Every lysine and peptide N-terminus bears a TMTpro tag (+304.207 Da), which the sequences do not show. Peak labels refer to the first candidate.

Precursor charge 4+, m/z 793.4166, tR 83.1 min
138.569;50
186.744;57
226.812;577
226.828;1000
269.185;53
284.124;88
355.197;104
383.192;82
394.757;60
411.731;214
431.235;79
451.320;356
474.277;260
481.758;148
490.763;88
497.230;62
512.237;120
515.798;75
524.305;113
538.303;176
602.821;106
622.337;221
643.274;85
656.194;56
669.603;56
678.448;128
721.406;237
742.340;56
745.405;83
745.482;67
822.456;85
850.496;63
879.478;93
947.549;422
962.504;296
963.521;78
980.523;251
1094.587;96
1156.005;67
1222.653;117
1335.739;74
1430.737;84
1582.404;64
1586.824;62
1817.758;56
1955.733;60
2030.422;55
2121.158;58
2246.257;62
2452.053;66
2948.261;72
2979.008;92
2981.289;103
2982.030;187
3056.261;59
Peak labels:
451.320 → y1 +K
678.448 → y3 +NI
850.496 → y5 +GD
947.549 → y6 +P
474.277 → y6++
1094.587 → y7 +M[Oxidation]
622.337 → b3 +TTD
721.406 → b4 +V
822.456 → b5 +T
879.478 → b6 +G
980.523 → b7 +T
1222.653 → b9 +IE
1335.739 → b10 +L
962.504 → b7-H2O
284.124 → internal-PEG
383.192 → internal-PEGV
512.237 → internal-PEGVE
643.274 → internal-PEGVEM
Proposed peptide: TTDVTGTIELPEGVEMVM[Oxidation]PGDNIK [0.90]; alternatively TTDVTGTIELPEGVEM[Oxidation]VMPGDNIK [0.05]
The doubt is over which residue is modified.
PTMs: oxidation on M18; Formula: C124[13C]14H230N28[15N]4O47S2; Calculated monoisotopic mass: 3169.6384 Da; Precursor mass error: -0.3 ppm; Explained intensity: 41%; Precursor neutral mass: 3169.637 Da

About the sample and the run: The proteins underwent trypsin digestion. Which instrument? Orbitrap Fusion Lumos.